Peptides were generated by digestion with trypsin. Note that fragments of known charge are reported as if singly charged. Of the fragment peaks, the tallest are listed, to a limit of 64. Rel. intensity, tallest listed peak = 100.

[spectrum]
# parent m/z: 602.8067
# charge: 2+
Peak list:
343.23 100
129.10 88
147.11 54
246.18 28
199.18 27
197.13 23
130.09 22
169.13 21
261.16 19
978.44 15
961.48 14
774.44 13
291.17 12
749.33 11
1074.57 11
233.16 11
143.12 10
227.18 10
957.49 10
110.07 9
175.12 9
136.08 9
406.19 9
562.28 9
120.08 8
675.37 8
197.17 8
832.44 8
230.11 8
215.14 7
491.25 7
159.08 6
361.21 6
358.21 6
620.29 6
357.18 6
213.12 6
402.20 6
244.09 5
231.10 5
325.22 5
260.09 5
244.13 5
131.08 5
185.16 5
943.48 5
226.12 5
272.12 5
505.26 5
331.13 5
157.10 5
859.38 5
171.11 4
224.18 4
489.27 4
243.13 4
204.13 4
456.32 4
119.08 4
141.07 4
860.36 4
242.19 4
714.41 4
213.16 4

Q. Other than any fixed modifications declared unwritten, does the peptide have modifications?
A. Modifications to report: none.

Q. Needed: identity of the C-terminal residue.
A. Lysine, K.

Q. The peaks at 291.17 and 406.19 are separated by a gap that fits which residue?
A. For a gap of 115.02, the match is aspartate (D), with residue mass 115.03.

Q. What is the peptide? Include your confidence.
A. ILTQEDVDSGK
How sure: 0.99

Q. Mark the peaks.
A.
129.10  y1-H2O
130.09  y1-NH3
147.11  y1
199.18  a2
204.13  y2
227.18  b2
244.13  y5-H2O²⁺
260.09  internal-DSG
291.17  y3
406.19  y4
505.26  y5
620.29  y6
749.33  y7
859.38  y8-H2O
860.36  y8-NH3
978.44  y9